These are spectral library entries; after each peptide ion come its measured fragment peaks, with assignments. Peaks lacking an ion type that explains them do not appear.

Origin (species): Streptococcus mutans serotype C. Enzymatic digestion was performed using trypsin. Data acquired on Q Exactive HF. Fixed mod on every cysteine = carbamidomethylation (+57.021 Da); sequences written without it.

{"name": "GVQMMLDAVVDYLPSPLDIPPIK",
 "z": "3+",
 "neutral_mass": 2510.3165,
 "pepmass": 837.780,
 "mz": [183.1497,185.0920,211.1445,215.1030,228.1358,251.1026,279.0977,285.1549,286.1377,300.1553,308.1971,326.1691,357.2495,378.1671,385.2069,416.1957,436.2936,439.2544,446.7770,454.3017,510.2550,538.8206,547.2369,567.3862,660.3193,682.4150,757.3345,795.4955,828.3712,846.3815,945.4518,979.5733,1044.5133,1058.6143,1076.6349,1189.7158],
 "intensity": [0.06,0.08,0.06,0.03,0.02,0.06,0.04,0.22,0.02,0.03,0.03,0.09,0.06,0.03,0.02,0.06,0.06,0.02,0.14,1.00,0.06,0.05,0.02,0.18,0.05,0.09,0.02,0.04,0.02,0.12,0.14,0.07,0.02,0.03,0.69,0.03],
 "ion": ["internal-LP-CO","internal-PS","internal-LP","internal-VD","internal-VQ","internal-DY-CO","internal-DY","b3","internal-DAV","internal-LDA","internal-IPP","internal-PLD","y3","internal-VDY","internal-DAVV","b4","y4-H2O","internal-PLDI","y8++","y4","internal-PSPLD","y10++","b5","y5","b6","y6","b7-H2O","y7","b8-H2O","b8","b9","y9","b10","y10-H2O","y10","y11"]}
Confidence: 99%

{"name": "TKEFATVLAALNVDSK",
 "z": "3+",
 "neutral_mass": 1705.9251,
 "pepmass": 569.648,
 "mz": [120.0804,129.1019,130.0851,147.1121,173.1279,186.1222,201.1222,214.1176,216.1327,228.1334,230.1494,234.1441,256.1641,299.1697,329.1450,331.1591,349.1700,448.2386,545.2566,562.2809,577.2969,660.3342,675.3690,678.3436,746.4006,759.3989,777.4112,817.4385,890.4976,930.5192,1032.5765],
 "intensity": [0.14,0.46,0.11,0.17,0.10,0.19,0.17,0.11,0.09,0.22,0.12,0.48,0.12,0.15,0.13,0.09,0.40,0.25,0.10,0.66,0.15,0.34,0.64,0.39,0.88,0.33,0.73,1.00,0.17,0.31,0.09],
 "ion": ["imm. F","y1-H2O","y1-NH3","y1","internal-TV-CO","internal-NV-CO","internal-TV","internal-NV","y2-H2O","internal-LN","b2","y2","internal-LAA","internal-ALN","internal-NVD","y3-H2O","y3","y4","y5-NH3","y5","b5","b6-H2O","y6","b6","y7","b7-H2O","b7","y8","b8","y9","b10"]}
Confidence: 99%

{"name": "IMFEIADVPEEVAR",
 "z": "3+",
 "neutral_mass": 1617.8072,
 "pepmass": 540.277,
 "mz": [120.0809,157.1336,158.0931,169.1332,175.1190,185.1286,187.0714,197.1294,199.1077,215.1380,217.1367,227.1020,229.1296,243.1333,245.1316,246.1560,249.1231,251.1209,277.1183,279.1153,286.1399,300.1555,314.1686,328.1952,341.6801,345.2239,350.6842,356.1439,390.2028,392.2028,408.1577,429.2002,456.2566,461.2379,474.2672,493.2463,521.2421,585.2988,603.3087,634.3245,683.3388,700.3620,705.3630,799.4247,820.3910,914.4568,985.4874,1098.5759],
 "intensity": [0.13,0.02,0.01,0.13,0.12,0.01,0.02,0.01,0.13,0.02,0.15,0.11,0.02,0.02,0.13,0.02,0.07,0.05,0.18,0.05,0.01,0.06,0.01,0.02,0.04,0.11,0.36,0.08,0.06,0.06,0.10,0.01,0.01,0.02,0.31,0.04,0.20,0.06,0.40,0.05,0.04,1.00,0.01,0.06,0.04,0.06,0.06,0.02],
 "ion": ["imm. F","internal-IA-CO","y1-NH3","internal-VP-CO","y1","internal-IA","internal-AD","internal-VP","internal-PE-CO","internal-EI-CO","a2","internal-PE","y2-NH3","internal-EI","b2","y2","internal-FE-CO","internal-MF-CO","internal-FE","internal-MF","internal-ADV","internal-IAD","internal-EIA","y3-NH3","y6-H2O++","y3","y6++","internal-PEE","internal-FEI","b3","internal-MFE","internal-EIAD","y4-H2O","internal-FEIA","y4","y9++","b4","y5-H2O","y5","b5","y6-NH3","y6","b6","y7","b7","y8","y9","y10"]}
Confidence: 99%